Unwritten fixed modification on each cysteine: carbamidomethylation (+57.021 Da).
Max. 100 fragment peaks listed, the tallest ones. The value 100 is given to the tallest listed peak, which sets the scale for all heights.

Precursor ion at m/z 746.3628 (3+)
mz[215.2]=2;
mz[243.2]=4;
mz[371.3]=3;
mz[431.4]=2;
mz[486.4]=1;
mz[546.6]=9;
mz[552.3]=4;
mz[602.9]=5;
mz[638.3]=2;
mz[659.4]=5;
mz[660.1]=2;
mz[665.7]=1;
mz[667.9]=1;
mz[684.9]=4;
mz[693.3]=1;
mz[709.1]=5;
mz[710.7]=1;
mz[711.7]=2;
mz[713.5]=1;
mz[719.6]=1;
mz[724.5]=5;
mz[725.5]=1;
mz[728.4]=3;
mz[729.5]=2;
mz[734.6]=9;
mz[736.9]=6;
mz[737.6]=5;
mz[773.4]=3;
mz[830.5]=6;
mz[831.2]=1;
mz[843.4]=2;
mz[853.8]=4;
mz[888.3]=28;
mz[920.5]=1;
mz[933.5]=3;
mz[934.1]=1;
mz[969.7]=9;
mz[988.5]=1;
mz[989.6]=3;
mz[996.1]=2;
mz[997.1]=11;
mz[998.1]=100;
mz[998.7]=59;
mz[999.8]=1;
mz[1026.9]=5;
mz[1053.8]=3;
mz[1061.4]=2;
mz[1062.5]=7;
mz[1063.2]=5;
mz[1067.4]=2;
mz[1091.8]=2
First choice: IEGYDDQVLITEHGDLGNSR(+6)
Confidence: 0.99
Calculated mass: 2236.0703 Da
Error: -1.7 ppm
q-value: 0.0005
Source protein: F-actin-capping protein subunit alpha-1 (Capza1, P47753)
Position in protein: 67-86
Order not shown by the fragments: D6-V8, T11-H13, G14-D15, L16-R20
Peak labels:
b2: 243.2
y10++: 546.6
y5: 552.3
y11++: 602.9
y12++: 659.4
y7: 724.5
y7 isotope: 725.5
y15++: 830.5
y16++: 888.3
y17++: 969.7
y18++: 998.1
y19++: 1062.5

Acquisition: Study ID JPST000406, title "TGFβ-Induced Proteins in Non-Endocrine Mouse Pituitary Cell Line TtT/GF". Species: Mus musculus. Sample details: strain: TtT/GF; material: cultured cells; silac mix: vehicle (light) and TGFβ (heavy); fraction: fraction 2. Digested with trypsin. Spectrometer: LTQ Orbitrap. Low-resolution MS/MS; allow 0.5 m/z on fragment masses.